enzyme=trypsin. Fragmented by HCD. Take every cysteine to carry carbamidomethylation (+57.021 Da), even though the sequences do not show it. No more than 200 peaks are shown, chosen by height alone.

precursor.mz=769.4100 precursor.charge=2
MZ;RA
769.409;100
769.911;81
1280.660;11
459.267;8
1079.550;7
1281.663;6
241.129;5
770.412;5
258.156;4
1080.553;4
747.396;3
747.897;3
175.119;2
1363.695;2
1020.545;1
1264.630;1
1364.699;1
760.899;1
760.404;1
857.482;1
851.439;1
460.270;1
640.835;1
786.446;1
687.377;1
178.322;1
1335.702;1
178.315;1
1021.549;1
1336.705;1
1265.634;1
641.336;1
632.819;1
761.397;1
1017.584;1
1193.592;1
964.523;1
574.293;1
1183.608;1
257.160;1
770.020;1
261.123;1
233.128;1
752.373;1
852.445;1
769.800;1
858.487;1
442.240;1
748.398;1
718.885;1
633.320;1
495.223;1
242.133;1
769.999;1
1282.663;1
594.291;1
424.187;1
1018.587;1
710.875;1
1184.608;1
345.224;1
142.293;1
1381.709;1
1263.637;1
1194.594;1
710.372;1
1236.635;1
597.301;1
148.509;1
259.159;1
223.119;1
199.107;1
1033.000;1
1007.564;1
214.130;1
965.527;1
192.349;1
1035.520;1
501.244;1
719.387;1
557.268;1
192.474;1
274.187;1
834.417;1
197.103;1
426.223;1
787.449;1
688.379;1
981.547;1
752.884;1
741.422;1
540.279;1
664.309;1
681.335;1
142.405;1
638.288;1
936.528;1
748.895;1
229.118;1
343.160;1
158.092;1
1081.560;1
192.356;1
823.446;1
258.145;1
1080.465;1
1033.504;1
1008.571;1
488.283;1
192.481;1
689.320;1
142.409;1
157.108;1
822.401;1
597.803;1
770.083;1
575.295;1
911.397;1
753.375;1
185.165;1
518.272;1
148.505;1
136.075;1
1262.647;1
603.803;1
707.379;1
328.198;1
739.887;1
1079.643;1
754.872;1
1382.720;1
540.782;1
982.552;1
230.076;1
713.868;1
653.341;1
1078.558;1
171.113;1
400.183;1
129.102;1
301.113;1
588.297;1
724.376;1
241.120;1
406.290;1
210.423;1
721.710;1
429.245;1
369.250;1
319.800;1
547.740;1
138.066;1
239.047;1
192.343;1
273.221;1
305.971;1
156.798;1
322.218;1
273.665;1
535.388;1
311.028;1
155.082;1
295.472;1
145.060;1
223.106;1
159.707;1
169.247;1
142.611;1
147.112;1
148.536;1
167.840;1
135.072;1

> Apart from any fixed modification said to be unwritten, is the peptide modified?
The answer is no.

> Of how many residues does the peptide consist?
Residues: 13.

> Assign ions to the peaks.
y1 +R: 175.119
y2 +V: 274.187
y3 +A: 345.224
y4 +N: 459.267
y5 +D: 574.293
y6 +I: 687.377
y7 +V: 786.446
y8 +A: 857.482
y8^2+: 429.245
y9 +Y: 1020.545
y10 +Y: 1183.608
y11 +P: 1280.660
y11^2+: 640.835
y12^2+ +R: 718.885
b2 +TR: 258.156
b4 +PY: 518.272
b5 +Y: 681.335
b6 +A: 752.373
b7 +V: 851.439
b7^2+: 426.223
b8 +I: 964.523
b9 +D: 1079.550
b9^2+: 540.279
b10 +N: 1193.592
b10^2+: 597.301
b11 +A: 1264.630
b11^2+: 632.819
b12 +V: 1363.695
y1-18: 157.108
y1-17: 158.092
y2-17: 257.160
y3-17: 328.198
y4-17: 442.240
y5-17: 557.268
y11-18: 1262.647
y11-17: 1263.637
y12-17^2+: 710.372
b2-17: 241.129
b4-17: 501.244
b5-17: 664.309
b7-17: 834.417
b10-18^2+: 588.297
a5: 653.341
a6: 724.376
a7: 823.446
a8: 936.528
a11: 1236.635
a12: 1335.702
precursor-18^2+: 760.404
precursor^2+: 769.409
AV internal: 171.113
ID internal: 229.118
DN internal: 230.076
PY-28 internal: 233.128
PY internal: 261.123
DNA internal: 301.113
IDN internal: 343.160
DNAV internal: 400.183
PYY internal: 424.187
PYYA internal: 495.223
PYYAV internal: 594.291
PYYAVI internal: 707.379
imm. Y: 136.075
b2-17 isotope: 242.133
b2 isotope: 259.159
y4 isotope: 460.270
b9^2+ isotope: 540.782
y5 isotope: 575.295
b10^2+ isotope: 597.803
b11^2+ isotope: 633.320
y11^2+ isotope: 641.336
y6 isotope: 688.379
y12-17^2+ isotope: 710.875
y12^2+ isotope: 719.387
b6 isotope: 753.375
precursor-18^2+ isotope: 760.899
precursor-18^2+ 2nd isotope: 761.397
precursor^2+ isotope: 769.911
y7 isotope: 787.449
b7 isotope: 852.445
y8 isotope: 858.487
b8 isotope: 965.527
y9 isotope: 1021.549
b9 isotope: 1080.553
b9 2nd isotope: 1081.560
y10 isotope: 1184.608
b10 isotope: 1194.594
b11 isotope: 1265.634
y11 isotope: 1281.663
y11 2nd isotope: 1282.663
a12 isotope: 1336.705
b12 isotope: 1364.699

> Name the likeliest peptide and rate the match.
  TRPYYAVIDNAVR (99%)

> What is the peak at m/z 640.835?
m/z 640.835 is labelled y11^2+, which refers to the last 11 residues (PYYAVIDNAVR), charge 2+.